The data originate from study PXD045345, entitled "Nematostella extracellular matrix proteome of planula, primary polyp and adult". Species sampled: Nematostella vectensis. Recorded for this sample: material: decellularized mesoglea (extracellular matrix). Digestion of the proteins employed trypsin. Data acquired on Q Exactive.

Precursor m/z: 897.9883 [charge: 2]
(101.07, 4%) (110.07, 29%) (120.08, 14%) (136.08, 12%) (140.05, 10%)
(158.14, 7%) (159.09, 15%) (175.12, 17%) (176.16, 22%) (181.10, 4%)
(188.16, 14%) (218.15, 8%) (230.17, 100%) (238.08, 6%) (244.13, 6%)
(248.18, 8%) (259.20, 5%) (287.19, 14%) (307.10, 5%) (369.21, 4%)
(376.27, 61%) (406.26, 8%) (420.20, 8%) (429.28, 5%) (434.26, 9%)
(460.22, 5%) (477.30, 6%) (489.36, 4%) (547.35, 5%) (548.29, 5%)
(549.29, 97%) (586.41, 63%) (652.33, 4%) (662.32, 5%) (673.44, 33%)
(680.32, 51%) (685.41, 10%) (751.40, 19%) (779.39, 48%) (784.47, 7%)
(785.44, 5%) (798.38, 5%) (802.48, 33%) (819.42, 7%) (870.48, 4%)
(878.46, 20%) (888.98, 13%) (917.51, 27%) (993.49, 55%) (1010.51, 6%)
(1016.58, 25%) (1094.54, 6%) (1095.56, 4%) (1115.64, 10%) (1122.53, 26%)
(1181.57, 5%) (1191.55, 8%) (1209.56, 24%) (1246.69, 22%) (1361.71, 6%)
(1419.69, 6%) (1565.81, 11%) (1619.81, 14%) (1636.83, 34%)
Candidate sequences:
1) [TMT6plex]-GFDMVVDESPLK[TMT6plex], 0.99
Modified residues: a TMT 6/10/11-plex tag on the N-terminus and a TMT 6/10/11-plex tag on K12 | Monoisotopic mass: 1793.9639 Da | Mass error: -1.0 ppm | Explained intensity: 73% | Bond coverage: 11 of 11 | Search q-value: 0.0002 | Organism: Nematostella vectensis
Peak labels: 230.17: tag ion | 549.29: b3 | 586.41: y3 | 376.27: y1 | 993.49: b7 | 680.32: b4 | 779.39: b5 | 673.44: y4 | 802.48: y5 | 917.51: y6 | 1122.53: b8 | 1016.58: y7 | 1209.56: b9 | 1246.69: y9 | 878.46: b6 | 751.40: a5 | 120.08: immonium F | 287.19: b1 | 888.98: parent-H2O^2 | 1115.64: y8 | 434.26: b2 | 406.26: a2 | 1191.55: b9-H2O | 784.47: y5-H2O | 1361.71: y10 | 1094.54: a8 | 1419.69: b11 | 1181.57: a9 | 259.20: a1 | 652.33: a4 | 489.36: y2